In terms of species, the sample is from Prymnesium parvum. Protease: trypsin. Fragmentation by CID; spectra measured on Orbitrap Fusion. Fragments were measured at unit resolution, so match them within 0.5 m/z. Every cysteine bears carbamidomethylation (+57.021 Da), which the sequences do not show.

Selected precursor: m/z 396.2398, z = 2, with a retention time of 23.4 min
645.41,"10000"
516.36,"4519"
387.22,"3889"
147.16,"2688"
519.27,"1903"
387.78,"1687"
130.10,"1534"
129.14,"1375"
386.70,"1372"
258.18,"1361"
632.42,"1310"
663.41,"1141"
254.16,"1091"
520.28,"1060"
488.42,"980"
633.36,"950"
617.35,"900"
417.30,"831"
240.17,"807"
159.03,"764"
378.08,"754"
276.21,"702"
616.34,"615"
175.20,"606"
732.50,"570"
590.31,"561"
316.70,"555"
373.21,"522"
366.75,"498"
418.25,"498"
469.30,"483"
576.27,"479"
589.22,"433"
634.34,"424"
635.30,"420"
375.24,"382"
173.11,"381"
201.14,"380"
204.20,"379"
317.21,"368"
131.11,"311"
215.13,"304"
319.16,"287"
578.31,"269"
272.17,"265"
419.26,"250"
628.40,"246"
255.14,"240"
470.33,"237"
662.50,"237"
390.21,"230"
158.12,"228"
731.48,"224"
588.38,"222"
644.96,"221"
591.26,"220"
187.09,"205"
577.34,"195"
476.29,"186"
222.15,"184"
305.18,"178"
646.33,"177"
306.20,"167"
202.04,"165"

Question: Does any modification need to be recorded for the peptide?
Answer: Negative.

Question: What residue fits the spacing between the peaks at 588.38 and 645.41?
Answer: Spacing 57.03 -> glycine (G), residue mass 57.02.

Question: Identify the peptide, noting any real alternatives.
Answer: QFKAIGK
Conf.: 99%

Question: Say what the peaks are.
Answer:
ion	m/z
y1	147.16
y2	204.20
y3	317.21
y5	516.36
y6	663.41
b2	276.21
b5	588.38
b6	645.41
y1-H2O	129.14
y1-NH3	130.10
y2-NH3	187.09
b2-H2O	258.18
b6-NH3	628.40
p-H2O++	387.22

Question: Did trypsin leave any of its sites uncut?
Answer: 1, after K3.

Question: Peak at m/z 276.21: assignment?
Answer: That peak, m/z 276.21, is b2: the first 2 residues (QF), charge 1+.

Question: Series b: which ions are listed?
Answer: b2, b5 and b6.